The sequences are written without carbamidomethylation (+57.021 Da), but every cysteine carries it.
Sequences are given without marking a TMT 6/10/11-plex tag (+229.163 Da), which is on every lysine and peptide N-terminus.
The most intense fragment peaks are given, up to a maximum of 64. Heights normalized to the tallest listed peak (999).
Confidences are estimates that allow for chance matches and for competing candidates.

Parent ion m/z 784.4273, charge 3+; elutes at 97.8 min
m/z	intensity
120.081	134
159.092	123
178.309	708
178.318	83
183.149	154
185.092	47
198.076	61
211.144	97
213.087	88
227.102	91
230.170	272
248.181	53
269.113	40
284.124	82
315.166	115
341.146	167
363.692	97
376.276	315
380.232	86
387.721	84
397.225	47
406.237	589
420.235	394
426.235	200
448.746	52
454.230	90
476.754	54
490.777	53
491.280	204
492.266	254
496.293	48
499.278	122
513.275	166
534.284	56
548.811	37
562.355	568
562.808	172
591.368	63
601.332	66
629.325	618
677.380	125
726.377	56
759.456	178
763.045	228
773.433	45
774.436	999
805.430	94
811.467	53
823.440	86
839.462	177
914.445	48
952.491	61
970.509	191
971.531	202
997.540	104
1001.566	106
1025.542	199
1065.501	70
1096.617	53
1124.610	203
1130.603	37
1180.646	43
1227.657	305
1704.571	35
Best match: FDHPIWVPEGGIPDWK
Confidence in the match: firm, 99%
Also possible: n/a
PTMs: only the fixed ones | Monoisotopic mass: 2350.2516 Da | Error: +3.6 ppm | Matched intensity: 65% | Cleavages seen: 12 of 15 | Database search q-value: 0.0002
Peak labels: 376.276 y1; 562.355 y2; 677.380 y3; 774.436 y4; 387.721 y4^2; 1001.566 y7; 1130.603 y8; 1227.657 y9; 492.266 b2; 629.325 b3; 315.166 b3^2; 726.377 b4; 363.692 b4^2; 839.462 b5; 420.235 b5^2; 1025.542 b6; 513.275 b6^2; 1124.610 b7; 562.808 b7^2; 601.332 a3; 811.467 a5; 997.540 a6; 1096.617 a7; 183.149 int(PI-CO); 185.092 int(PD-CO); 211.144 int(PI); 213.087 int(PD); 227.102 int(PE); 284.124 int(PEG); 341.146 int(PEGG); 397.225 int(PIW); 454.230 int(PEGGI); 496.293 int(PIWV); 534.284 int(HPIW); 120.081 imm F; 159.092 imm W; 230.170 tag ion

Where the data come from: In terms of species, the sample is from Arabidopsis thaliana. Conditions of this sample: strain: Col-4; material: seedlings; genotype: wild type; medium: half-strength Murashige and Skoog, 1% sucrose, agar; fraction: 5. Digested with trypsin. The peptide ions were fragmented by HCD; the mass spectrometer was Orbitrap Fusion Lumos.